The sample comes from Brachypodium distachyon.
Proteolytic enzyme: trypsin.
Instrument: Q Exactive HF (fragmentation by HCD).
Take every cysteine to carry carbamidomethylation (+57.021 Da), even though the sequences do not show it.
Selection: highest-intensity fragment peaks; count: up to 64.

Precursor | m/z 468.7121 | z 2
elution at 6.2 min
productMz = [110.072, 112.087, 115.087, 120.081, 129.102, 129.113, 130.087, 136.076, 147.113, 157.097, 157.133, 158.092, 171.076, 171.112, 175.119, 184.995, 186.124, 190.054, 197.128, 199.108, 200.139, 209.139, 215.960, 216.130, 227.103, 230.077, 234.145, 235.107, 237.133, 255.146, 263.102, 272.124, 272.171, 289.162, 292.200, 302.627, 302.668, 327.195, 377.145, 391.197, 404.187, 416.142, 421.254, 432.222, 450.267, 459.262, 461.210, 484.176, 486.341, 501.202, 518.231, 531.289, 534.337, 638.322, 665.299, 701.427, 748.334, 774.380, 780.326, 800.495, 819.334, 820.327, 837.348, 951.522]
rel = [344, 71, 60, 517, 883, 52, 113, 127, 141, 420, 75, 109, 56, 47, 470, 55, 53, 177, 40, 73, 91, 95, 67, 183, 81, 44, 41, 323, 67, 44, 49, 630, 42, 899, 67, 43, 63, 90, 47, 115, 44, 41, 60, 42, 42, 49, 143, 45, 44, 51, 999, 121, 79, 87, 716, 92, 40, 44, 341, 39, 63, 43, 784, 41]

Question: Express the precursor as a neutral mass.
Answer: 935.410 Da, the result of (m/z minus 1.00728) times 2.

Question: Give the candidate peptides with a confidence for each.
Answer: VGDFGGDNR
Estimated probability: 99%

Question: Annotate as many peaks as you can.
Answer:
mz,ion
175.119,y1 +R
289.162,y2 +N
404.187,y3 +D
461.210,y4 +G
518.231,y5 +G
665.299,y6 +F
780.326,y7 +D
837.348,y8 +G
157.097,b2 +VG
272.124,b3 +D
158.092,y1-NH3
501.202,y5-NH3
819.334,y8-H2O
820.327,y8-NH3
129.102,a2
230.077,internal DN
235.107,internal DF-CO
263.102,internal DF
377.145,internal GDFG
112.087,immonium R-NH3
120.081,immonium F
129.113,immonium R

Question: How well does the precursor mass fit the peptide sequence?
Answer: Theoretical m/z = 468.7121, thus error = -0.1 ppm.

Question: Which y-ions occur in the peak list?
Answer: y1, y2, y3, y4, y5, y6, y7 and y8.

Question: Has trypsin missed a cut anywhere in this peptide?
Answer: Missed sites: 0.